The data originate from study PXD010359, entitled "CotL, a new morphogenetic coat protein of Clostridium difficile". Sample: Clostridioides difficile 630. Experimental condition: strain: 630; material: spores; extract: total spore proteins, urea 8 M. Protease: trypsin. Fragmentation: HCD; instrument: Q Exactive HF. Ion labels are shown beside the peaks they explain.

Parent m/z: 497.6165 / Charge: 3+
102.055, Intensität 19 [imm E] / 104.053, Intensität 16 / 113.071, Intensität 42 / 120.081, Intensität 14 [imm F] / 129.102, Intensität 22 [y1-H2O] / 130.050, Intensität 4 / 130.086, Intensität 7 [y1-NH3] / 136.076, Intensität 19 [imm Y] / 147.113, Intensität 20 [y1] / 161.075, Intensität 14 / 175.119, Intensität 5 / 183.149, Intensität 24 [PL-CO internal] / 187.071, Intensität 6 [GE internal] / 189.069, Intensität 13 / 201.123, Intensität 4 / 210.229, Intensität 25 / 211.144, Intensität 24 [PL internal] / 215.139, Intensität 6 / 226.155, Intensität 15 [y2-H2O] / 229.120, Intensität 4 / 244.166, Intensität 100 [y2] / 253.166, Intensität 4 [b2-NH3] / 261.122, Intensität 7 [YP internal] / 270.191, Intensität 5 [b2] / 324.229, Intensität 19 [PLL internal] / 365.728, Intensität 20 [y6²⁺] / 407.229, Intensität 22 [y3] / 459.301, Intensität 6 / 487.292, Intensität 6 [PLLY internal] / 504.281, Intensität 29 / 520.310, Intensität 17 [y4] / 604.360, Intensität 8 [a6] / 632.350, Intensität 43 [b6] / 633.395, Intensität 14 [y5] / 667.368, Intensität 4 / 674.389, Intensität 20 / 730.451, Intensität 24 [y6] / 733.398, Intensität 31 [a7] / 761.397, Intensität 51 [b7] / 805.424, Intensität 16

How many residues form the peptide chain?
13 residues in total.

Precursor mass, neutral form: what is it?
It comes to 1489.828 Da, via (m/z − 1.00728) × 3.

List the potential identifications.
IRFTGGEPLLYPK - firm, 99%

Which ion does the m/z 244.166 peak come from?
m/z: 244.166 | Ion: y2 | Description: the last 2 residues (PK), charge 1+

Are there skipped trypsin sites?
Yes; the enzyme missed 1, after R2.

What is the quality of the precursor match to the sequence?
Referenced to the computed m/z of 497.6170, the error is -1.1 ppm.

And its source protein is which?
GTP 3',8-cyclase (moaA, Q186S0), residues 63 to 75.